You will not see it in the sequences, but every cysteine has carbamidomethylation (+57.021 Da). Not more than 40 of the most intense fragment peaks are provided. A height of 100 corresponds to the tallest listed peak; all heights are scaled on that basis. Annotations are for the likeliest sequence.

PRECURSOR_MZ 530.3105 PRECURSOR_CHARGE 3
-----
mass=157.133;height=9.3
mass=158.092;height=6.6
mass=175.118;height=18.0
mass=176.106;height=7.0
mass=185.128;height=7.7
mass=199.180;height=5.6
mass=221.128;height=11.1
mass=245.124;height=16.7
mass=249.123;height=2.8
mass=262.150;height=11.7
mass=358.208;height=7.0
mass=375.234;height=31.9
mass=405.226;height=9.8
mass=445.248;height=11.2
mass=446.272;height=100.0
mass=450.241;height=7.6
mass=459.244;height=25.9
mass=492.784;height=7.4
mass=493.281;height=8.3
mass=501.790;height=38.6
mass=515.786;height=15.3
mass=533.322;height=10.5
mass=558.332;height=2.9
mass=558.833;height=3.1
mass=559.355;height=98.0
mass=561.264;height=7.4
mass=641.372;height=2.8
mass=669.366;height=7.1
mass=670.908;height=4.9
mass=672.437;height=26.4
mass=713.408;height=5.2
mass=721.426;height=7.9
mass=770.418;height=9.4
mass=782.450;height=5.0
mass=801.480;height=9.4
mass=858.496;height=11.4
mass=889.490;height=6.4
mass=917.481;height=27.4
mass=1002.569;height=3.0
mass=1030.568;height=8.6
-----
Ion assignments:
y1	175.118
y2	262.150
y3	375.234
y4	446.272
y5	559.355
y6	672.437
y7	801.480
y8	858.496
y12 2+	670.908
y13 2+	721.426
b2	249.123
b3	405.226
b4	533.322
b8	917.481
b8 2+	459.244
b9	1030.568
b9 2+	515.786
y1-NH3	158.092
y2-NH3	245.124
y3-NH3	358.208
b6-H2O	713.408
b8-H2O 2+	450.241
a2	221.128
a8	889.490
a9	1002.569
int. LA-CO	157.133
int. LA	185.128
Leading candidate: FTRKPTGEILAISR
Chance of being right: 99%
Error: -0.0 ppm; Explained intensity: 81%; Bond coverage: 12 of 13; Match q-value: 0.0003; Observed mass: 1587.910 Da; Order not shown by the fragments: P5-T6

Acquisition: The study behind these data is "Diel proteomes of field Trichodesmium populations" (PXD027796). Field populations of the nitrogen-fixing cyanobacterium Trichodesmium were sampled over a diel cycle in the subtropical Atlantic to follow day-night oscillations of the proteome. Colonies were collected in biological triplicate at several time points, and the study asks how photosynthesis and nitrogen fixation can occur together during the day. The proteins were cleaved with trypsin. The instrument was Q Exactive HF.